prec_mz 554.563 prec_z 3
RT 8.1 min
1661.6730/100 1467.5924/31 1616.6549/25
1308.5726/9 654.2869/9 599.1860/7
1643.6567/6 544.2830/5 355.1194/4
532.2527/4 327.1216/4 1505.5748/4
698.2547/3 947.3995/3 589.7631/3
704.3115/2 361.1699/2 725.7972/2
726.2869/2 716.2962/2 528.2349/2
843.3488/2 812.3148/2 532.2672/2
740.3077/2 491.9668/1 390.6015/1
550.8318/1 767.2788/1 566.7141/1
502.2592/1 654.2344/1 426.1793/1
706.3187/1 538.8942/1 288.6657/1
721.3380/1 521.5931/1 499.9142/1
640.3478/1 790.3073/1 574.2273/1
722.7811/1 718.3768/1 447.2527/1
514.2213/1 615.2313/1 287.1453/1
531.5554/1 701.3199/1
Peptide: H[+57.0215]C[+57.0215]EDVNEC[+57.0215]ETRR
Probability correct: 0.60
Close rivals: [+57.0215]-HC[+57.0215]EDVNEC[+57.0215]ETRR (0.30)
From protein: Fibulin-2 (Fbln2, P37889) | Species: Mus musculus
Annotation under the best match:
1661.6730	prec+
1467.5924	y11+
654.2869	y10++
599.1860	b4+
544.2830	y4-NH3+
355.1194	b2+
532.2527	y8++
327.1216	a2+
698.2547	b5+
947.3995	y7-NH3+
589.7631	y9++
704.3115	y5-NH3+
361.1699	y5++
725.7972	y11-NH3++
721.3380	y5+

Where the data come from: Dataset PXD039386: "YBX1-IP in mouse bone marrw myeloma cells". Species sampled: Mus musculus. The sample: material: bone marrow myeloma cells; treatment: immunoprecipitation with anti-YBX1 antibody; extract: YBX1 immunoprecipitate, in-gel trypsin digest. Proteins were proteolysed with trypsin. Tandem mass spectra were obtained on Q Exactive HF by means of CID fragmentation.